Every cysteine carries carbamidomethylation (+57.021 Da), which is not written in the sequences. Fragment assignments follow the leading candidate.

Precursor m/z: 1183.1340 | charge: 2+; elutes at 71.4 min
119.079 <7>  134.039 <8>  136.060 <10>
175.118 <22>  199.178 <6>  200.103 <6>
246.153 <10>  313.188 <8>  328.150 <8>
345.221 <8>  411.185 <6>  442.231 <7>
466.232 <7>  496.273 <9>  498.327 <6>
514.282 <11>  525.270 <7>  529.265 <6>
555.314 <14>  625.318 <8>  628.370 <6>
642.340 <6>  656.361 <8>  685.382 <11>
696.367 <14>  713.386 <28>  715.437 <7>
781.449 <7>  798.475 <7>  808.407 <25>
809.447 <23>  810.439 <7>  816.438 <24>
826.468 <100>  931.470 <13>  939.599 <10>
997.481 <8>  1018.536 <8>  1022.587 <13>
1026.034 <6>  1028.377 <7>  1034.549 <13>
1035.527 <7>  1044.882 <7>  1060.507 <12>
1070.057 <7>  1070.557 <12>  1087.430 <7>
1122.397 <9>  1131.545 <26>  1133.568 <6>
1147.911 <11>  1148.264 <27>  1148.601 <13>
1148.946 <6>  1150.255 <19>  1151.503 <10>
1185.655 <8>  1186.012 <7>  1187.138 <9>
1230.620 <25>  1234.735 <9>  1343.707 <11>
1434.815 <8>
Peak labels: y1 175.118, y2 246.153, y3 345.221, y7 816.438, y8 931.470, y9 1060.507, y10 1131.545, y11 1230.620, y12 1343.707, y19^2+ 1034.549, y20^2+ 1070.057, b5 555.314, b6 656.361, b7 713.386, b8 826.468, b10 1022.587, b12 1234.735, b14 1434.815, y19-NH3^2+ 1026.034, b7-NH3 696.367, b8-NH3 809.447, a2 199.178, a6 628.370, a7 685.382, a8 798.475, int(AQ) 200.103, int(LAQ) 313.188, int(LAQE) 442.231, y20^2+ isotope 1070.557
Putative IDs:
- LLAQETGLPVIVAEDPLTCVAR: 99%
Theoretical neutral mass: 2364.2723 Da | Error: -8.0 ppm | Matched intensity: 58% | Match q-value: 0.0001 | Source protein: Rod shape-determining protein (HU747_07275, A0ABR6V4I2) | Protein's organism: Pseudomonas taiwanensis | Order not fixed by the main ion series: Q4-E5, P9-V10, P16-C19

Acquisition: Sample from Pseudomonas taiwanensis. Cells sampled at OD600 0.5, 2.5 and after glucose depletion; proteins extracted from biomass and prepared for shotgun proteomics by a published protocol; LC-MS on an Agilent 6550 iFunnel Q-TOF. The sample: strain: VLB120; material: cells. Digestion: trypsin. The instrument used was 6550 iFunnel Q-TOF LC/MS.